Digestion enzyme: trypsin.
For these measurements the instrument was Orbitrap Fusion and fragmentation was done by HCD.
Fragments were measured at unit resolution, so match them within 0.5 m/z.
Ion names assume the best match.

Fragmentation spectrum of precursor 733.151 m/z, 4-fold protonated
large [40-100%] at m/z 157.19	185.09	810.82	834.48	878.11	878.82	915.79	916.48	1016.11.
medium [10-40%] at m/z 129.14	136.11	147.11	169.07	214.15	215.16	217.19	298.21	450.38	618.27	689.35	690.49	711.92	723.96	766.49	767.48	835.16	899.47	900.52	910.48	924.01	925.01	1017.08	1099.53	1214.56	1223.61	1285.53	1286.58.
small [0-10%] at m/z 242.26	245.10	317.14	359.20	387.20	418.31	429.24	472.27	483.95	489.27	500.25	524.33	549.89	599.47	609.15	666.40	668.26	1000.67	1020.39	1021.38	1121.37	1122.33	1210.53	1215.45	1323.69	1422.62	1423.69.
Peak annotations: y1+ +K (147.11), y3+ +GL (317.14), y4+ +T (418.31), y5+ +A (489.27), y5++ (245.10), y6+ +E (618.27), y7+ +A (689.35), y9+ +PL (899.47), y9++ (450.38), y11+ +AE (1099.53), y12+ +D (1214.56), y13+ +A (1285.53), y14+ +H (1422.62), y14++ (711.92), y23+++ (810.82), y24+++ +A (834.48), y25+++ +M (878.11), b2+ +AL (185.09), b3+ +I (298.21), b4+ +M (429.24), b5+ +A (500.25), b17++ (916.48), b19++ +AE (1016.11), b21++ +PL (1121.37), y1-H2O+ (129.14), a2+ (157.19), y7+ M+1 (690.49), y9+ M+1 (900.52), y12+ M+1 (1215.45), y13+ M+1 (1286.58), y14+ M+1 (1423.69)
Proposed peptide: ALIMAPTRELAVQIHADAEPLAEATGLK (confidence 0.99)
Modified residues: none
Calculated mass: 2928.5743 Da
Explained intensity: 59%
Cleavages seen: 15 of 27